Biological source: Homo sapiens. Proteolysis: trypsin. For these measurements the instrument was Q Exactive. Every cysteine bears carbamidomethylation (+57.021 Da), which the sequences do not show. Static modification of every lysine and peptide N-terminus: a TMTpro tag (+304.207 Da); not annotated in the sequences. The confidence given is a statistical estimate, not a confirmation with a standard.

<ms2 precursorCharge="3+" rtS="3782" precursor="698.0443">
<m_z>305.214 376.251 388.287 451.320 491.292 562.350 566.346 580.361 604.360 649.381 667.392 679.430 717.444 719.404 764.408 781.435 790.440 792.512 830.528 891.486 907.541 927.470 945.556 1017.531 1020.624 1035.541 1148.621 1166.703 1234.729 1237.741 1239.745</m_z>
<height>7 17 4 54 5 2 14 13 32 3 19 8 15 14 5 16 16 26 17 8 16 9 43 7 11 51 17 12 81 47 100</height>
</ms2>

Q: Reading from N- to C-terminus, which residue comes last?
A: Lysine [K].

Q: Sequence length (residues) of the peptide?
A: A total of 13 residues.

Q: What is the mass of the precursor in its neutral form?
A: The expression (m/z − 1.00728) × 3 evaluates to 2091.111 Da.

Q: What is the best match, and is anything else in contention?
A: WIDATSGIYNSEK (99%)

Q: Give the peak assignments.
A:
- intact tag, 305.21
- y1, 451.32
- b1, 491.29
- y2-H2O, 562.35
- y2, 580.36
- y3-H2O, 649.38
- y3, 667.39
- b3, 719.40
- y4-NH3, 764.41
- y4, 781.44
- b4, 790.44
- b5, 891.49
- y5-NH3, 927.47
- b7-H2O, 1017.53
- b7, 1035.54
- b8, 1148.62
Likely interfering peptide: ALDLLDK [z=2] - y2 566.35, b3 604.36, y3 679.43, b4 717.44, y4 792.51, b5 830.53, y5 907.54, b6 945.56, y6 1020.62